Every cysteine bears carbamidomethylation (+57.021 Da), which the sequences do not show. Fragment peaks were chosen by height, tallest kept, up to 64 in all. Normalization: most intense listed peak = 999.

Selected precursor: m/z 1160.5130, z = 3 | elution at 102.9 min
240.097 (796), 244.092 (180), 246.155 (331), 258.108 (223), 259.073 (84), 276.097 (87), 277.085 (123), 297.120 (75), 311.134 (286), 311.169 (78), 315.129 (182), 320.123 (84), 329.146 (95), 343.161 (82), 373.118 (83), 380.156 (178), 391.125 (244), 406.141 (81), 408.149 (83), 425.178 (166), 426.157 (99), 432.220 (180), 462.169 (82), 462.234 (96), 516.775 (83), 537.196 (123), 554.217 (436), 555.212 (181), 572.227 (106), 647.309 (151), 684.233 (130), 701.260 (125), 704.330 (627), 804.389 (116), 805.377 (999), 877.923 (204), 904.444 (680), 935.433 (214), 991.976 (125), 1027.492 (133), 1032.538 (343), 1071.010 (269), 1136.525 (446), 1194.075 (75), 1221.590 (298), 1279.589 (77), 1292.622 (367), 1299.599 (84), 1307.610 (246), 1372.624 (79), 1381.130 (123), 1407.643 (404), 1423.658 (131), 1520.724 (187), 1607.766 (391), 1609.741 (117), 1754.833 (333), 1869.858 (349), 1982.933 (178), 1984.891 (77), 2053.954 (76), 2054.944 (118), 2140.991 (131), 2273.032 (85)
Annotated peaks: {"240.097": "b2-H2O", "244.092": "internal NE", "246.155": "y2", "258.108": "b2", "259.073": "internal EM[+15.9949]-H2O", "277.085": "internal EM[+15.9949]", "297.120": "internal ANE-H2O", "311.134": "b3-H2O", "315.129": "internal ANE", "320.123": "internal FGD", "329.146": "b3", "343.161": "internal GDGI", "373.118": "internal NEM[+15.9949]-H2O", "391.125": "internal NEM[+15.9949]", "425.178": "b4-H2O", "426.157": "b4-NH3", "432.220": "y4", "516.775": "y10^2", "554.217": "b5-H2O", "572.227": "b5", "647.309": "y6", "701.260": "b6-H2O", "704.330": "y7", "804.389": "y15^2", "805.377": "y8", "877.923": "y16^2", "904.444": "y9", "935.433": "y17^2", "991.976": "y18^2", "1027.492": "y19^2", "1032.538": "y10", "1071.010": "y20^2", "1136.525": "y21^2", "1221.590": "y23^2", "1292.622": "y12", "1307.610": "y25^2", "1372.624": "y26-NH3^2", "1381.130": "y26^2", "1407.643": "y13", "1520.724": "y14", "1607.766": "y15", "1754.833": "y16", "1869.858": "y17", "1982.933": "y18", "2053.954": "y19", "2054.944": "y19+i", "2140.991": "y20"}
Match: EQANEM[+15.9949]FGDGIMSAIDFSLDMEKVTGSQGEAR
Conf.: 0.99
Elemental formula: C144H227N39O55S3 | Cleavages seen: 23 of 31 | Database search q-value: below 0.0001 | From protein: Cyanate hydratase (cynS, A0A0K2GAS4) | Position in protein: 100-131 | Organism: Nitrospira moscoviensis | Observed mass: 3478.517 Da | Stretches of unproven order: E1-Q2, N4-E5, G8-D9, G10-I11, M21-E22, S27-Q28, G29-E30, A31-R32

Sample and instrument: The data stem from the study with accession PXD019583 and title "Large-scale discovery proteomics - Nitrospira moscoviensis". Organism: Nitrospira moscoviensis. Experimental condition: run type: fraction series; strain: M-1; genome: NZ_CP011801.1; material: cells; medium: NOB mineral salts medium with nitrite; setting: membrane bioreactor, steady state; extract: soluble protein fraction, high pH reversed-phase fractionated; fraction: high pH fraction 6. Digestion: trypsin. Measurements were performed with Q Exactive as the instrument.